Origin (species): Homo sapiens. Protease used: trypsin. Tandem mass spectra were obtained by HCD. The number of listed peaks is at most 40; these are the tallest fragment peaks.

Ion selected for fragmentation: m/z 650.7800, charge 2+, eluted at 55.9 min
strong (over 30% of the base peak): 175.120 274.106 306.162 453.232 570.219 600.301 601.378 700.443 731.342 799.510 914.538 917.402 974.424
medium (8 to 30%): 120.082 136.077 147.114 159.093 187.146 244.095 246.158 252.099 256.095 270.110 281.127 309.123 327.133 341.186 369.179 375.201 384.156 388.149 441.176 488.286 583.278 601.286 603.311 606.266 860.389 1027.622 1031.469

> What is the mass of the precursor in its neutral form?
With 1.00728 as the proton mass, (m/z − 1.00728) × 2 = 1299.545 Da.

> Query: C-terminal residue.
Arginine (R)

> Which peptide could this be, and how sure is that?
(-17.03)-QASGGGEMFFMR
Certainty: 99%

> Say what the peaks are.
175.12 [y(1)] | 306.16 [y(2)] | 453.23 [y(3)] | 600.30 [y(4)] | 731.34 [y(5)] | 860.39 [y(6)] | 917.40 [y(7)] | 974.42 [y(8)] | 270.11 [b(3)] | 327.13 [b(4)] | 384.16 [b(5)] | 441.18 [b(6)] | 570.22 [b(7)] | 583.28 [y(4)-NH3] | 252.10 [b(3)-H2O] | 309.12 [b(4)-H2O] | 244.10 [int. GGE] | 120.08 [imm F]

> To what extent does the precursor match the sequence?
With a calculated m/z of 650.7761, the error comes to +6.0 ppm.

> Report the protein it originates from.
Transcription initiation factor TFIID subunit 1 (TAF1, P21675), residues 676 to 687.

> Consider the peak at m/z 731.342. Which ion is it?
m/z 731.342 is y(5): the last 5 residues (MFFMR), charge 1+.